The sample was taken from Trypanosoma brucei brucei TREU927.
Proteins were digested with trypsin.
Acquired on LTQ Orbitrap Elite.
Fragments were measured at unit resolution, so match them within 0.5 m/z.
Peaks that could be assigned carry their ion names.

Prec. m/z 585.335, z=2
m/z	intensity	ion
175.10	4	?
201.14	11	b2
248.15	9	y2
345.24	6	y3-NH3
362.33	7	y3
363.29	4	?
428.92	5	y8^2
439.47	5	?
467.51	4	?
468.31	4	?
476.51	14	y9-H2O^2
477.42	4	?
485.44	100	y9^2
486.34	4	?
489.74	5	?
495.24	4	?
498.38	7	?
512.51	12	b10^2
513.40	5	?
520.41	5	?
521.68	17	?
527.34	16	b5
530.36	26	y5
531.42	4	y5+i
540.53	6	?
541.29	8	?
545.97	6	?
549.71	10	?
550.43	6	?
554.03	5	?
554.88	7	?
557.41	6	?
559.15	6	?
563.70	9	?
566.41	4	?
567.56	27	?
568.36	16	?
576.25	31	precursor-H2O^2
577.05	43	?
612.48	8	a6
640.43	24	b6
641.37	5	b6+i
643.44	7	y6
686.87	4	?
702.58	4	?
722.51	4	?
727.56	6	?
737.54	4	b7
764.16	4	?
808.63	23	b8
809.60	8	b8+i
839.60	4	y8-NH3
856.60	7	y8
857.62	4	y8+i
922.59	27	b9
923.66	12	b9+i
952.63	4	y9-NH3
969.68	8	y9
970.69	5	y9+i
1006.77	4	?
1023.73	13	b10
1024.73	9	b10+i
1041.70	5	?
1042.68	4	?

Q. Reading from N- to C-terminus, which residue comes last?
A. K, lysine.

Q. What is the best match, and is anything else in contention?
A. AELGRLPANTK
Match probability: 0.99